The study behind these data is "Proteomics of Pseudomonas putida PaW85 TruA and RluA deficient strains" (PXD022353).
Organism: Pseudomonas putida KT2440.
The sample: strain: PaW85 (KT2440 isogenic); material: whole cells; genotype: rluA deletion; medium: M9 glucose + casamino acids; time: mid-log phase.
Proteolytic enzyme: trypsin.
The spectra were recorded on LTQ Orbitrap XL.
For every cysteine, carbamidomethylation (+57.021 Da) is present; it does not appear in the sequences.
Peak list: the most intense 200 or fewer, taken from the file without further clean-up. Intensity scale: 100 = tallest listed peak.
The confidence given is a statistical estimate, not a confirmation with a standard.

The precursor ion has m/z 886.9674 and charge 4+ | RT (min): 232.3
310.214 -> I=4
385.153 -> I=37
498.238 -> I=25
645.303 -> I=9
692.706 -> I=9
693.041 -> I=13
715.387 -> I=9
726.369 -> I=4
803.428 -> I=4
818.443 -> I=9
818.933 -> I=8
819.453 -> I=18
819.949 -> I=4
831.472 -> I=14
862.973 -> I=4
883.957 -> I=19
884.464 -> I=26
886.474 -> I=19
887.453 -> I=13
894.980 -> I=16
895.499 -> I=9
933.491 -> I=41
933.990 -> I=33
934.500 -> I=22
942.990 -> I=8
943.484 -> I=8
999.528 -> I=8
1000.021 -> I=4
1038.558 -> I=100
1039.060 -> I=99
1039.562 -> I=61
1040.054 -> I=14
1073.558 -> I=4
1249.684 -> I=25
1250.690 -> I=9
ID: GGLQVGDVILSMNGQPIVMSADLPHLVGGLKDGEK - uncertain
Identified fragments: 803.43 is y8, 1249.68 is y12, 818.44 is y16(2+), 883.96 is y17(2+), 933.49 is y18(2+), 1038.56 is y20(2+), 692.71 is y20(3+), 726.37 is b8, 310.21 is int(PIV), 693.04 is y20(3+)+i, 884.46 is y17(2+)+i, 933.99 is y18(2+)+i, 934.50 is y18(2+)+2i, 1039.06 is y20(2+)+i, 1039.56 is y20(2+)+2i, 1250.69 is y12+i